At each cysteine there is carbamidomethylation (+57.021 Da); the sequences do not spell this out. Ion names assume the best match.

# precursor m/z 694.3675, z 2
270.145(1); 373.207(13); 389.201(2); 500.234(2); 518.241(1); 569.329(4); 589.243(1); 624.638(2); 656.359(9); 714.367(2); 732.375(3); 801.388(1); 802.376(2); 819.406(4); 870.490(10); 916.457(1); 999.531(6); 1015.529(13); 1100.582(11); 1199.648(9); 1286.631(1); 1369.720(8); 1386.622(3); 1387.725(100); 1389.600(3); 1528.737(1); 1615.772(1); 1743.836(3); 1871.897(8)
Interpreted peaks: y_3 at 373.207, y_5 at 569.329, y_6 at 656.359, y_7 at 870.490, y_8 at 999.531, y_9 at 1100.582, y_10 at 1199.648, b_4 at 389.201, b_5 at 518.241, b_6 at 732.375, b_7 at 819.406, b_8 at 916.457, b_9 at 1015.529, b_3-H2O at 270.145, b_5-H2O at 500.234, b_6-H2O at 714.367, b_7-H2O at 801.388, b_7-NH3 at 802.376, precursor at 1387.725
Peptide candidates: {"TSVTEK[+86.0368]SPVPEK": "90%"}
Modified residues: hydroxyisobutyrylation on K6
Chemical formula: C60H102N14O23
Monoisotopic mass: 1386.7242 Da
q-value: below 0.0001
Organism: Mus musculus
Precursor neutral mass: 1386.720 Da
Residues the ladder does not order: T1-S2, P10-K12

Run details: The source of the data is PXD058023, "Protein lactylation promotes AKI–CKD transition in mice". The sample originates from Mus musculus. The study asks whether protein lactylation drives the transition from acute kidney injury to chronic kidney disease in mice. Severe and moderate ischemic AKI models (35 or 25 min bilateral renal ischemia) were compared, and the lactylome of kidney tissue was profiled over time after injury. Sample conditions: material: kidney. Protease used: trypsin. Measurements were performed with timsTOF Pro as the instrument. Fragments with a clear isotope pattern were recalculated as singly charged ions.